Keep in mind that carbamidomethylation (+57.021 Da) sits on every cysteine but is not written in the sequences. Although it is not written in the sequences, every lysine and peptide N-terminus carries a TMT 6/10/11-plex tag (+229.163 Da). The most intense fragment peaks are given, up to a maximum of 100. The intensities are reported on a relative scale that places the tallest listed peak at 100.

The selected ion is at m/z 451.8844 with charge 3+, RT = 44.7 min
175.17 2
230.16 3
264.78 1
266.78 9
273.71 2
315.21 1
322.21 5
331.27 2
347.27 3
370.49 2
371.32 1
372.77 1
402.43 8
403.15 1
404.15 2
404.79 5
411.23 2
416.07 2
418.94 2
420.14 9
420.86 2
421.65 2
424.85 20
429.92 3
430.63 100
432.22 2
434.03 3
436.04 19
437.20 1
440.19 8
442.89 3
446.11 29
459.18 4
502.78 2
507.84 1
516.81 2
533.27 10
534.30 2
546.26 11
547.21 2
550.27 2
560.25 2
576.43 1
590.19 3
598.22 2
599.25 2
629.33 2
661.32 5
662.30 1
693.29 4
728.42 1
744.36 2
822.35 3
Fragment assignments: 446.11 is prec-H2O+++ | 546.26 is y4 | 533.27 is b3 | 661.32 is b4 | 322.21 is y2 | 404.79 is b5++ | 693.29 is y5 | 459.18 is y3 | 347.27 is y5++ | 230.16 is y3++ | 590.19 is b8++ | 411.23 is y6++ | 404.15 is b2 | 175.17 is y1 | 516.81 is b7++ | 547.21 is y4 isotope | 534.30 is b3 isotope | 662.30 is b4 isotope
Candidate sequences: {"SSEQM[Oxidation]SHFR": "near certain"}
Modified residues: oxidation on M5
Elemental formula: C53[13C]4H89N16[15N]O19S
Calculated monoisotopic mass: 1352.6346 Da
Mass error: -2.4 ppm
Bond coverage: 7 of 8
Species: Rattus norvegicus
Observed mass: 1352.631 Da
Specificity: one end was not made by the enzyme
Order not fixed by the main ion series: S1-S2

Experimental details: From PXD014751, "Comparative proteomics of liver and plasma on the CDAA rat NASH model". Sample organism: Rattus norvegicus. Conditions of this sample: strain: Han Wistar (RjHan:WI); time: 12 weeks on diet; diet: CDAA and CSAA animals mixed in one TMT plex. The digesting enzyme was trypsin. The fragmentation method was CID, and the measurements were made on Orbitrap Fusion Lumos. Fragments were measured at unit resolution, so match them within 0.5 m/z.